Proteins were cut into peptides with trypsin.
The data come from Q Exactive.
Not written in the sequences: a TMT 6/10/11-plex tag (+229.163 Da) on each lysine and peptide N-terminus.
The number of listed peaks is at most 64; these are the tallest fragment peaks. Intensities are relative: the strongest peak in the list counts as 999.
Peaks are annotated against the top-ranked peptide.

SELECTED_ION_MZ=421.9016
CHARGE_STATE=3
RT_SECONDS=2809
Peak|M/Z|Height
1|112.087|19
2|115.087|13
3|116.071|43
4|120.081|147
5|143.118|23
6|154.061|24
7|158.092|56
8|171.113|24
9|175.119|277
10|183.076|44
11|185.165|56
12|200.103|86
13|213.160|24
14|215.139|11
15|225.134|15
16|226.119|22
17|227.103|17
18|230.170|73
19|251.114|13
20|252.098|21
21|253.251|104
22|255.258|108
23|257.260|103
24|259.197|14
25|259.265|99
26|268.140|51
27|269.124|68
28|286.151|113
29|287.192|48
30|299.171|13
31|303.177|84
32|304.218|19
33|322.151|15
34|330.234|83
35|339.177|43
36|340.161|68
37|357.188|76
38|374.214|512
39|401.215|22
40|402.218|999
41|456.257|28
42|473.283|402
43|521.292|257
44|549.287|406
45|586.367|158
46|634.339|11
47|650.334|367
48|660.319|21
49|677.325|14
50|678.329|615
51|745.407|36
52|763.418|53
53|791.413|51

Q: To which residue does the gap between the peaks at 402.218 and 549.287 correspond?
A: The peaks are 147.069 apart, matching phenylalanine (F) with residue mass 147.068.

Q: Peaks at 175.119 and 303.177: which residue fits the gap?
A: The residue mass of glutamine (Q) is 128.059, which matches the gap of 128.058.

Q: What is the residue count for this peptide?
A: Its length is 9 residues.

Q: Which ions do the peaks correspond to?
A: 175.119: y1, 303.177: y2, 374.214: y3, 473.283: y4, 586.367: y5, 287.192: b1, 402.218: b2, 549.287: b3, 678.329: b4, 791.413: b5, 158.092: y1-NH3, 286.151: y2-NH3, 357.188: y3-NH3, 456.257: y4-NH3, 660.319: b4-H2O, 259.197: a1, 521.292: a3, 650.334: a4, 763.418: a5, 143.118: VA-CO internal, 171.113: VA internal, 185.165: LV-CO internal, 200.103: AQ internal, 213.160: LV internal, 299.171: VAQ internal, 112.087: immonium R-NH3, 120.081: immonium F, 230.170: cleaved tag

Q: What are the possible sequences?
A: {"GDFELVAQR": 0.99}

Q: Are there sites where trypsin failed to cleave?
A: Zero missed sites.